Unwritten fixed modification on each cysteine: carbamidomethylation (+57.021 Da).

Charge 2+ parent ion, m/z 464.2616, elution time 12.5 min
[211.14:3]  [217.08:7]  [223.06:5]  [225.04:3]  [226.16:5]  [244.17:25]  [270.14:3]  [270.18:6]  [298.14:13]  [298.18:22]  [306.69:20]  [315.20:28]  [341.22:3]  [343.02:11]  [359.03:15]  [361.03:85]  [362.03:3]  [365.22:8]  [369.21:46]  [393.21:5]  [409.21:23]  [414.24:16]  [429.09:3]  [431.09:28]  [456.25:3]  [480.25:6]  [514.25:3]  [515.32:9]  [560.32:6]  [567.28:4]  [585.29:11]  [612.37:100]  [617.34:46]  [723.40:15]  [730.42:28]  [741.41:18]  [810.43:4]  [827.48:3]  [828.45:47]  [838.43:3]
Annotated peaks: [(244.17, "y2"), (315.20, "y3"), (515.32, "y4"), (612.37, "y5"), (306.69, "y5^2"), (741.41, "y6"), (828.45, "y7"), (226.16, "y2-18"), (298.18, "y3-17"), (723.40, "y6-18"), (810.43, "y7-18"), (298.14, "b3-18"), (217.08, "int SE"), (369.21, "int PK[Lactyl]A"), (514.25, "int SEPK[Lactyl]")]
Putative peptide: VSEPK[Lactyl]APK
Confidence in the match: 75%
Other possibilities: none in contention
Neutral mass: 926.509 Da

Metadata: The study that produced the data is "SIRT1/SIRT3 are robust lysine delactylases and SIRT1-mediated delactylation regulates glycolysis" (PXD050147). In terms of species, the sample is from Homo sapiens. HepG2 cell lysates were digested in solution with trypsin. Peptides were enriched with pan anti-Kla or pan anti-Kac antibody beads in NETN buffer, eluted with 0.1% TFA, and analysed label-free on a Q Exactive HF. Conditions of this sample: strain: HepG2; material: cells; health: hepatoblastoma; genotype: SIRT1 knockout; extract: lysine lactylation peptide enrichment (pan anti-Kla). The peptides come from proteins digested with trypsin. Fragmentation was carried out by HCD, with Q Exactive HF as the instrument.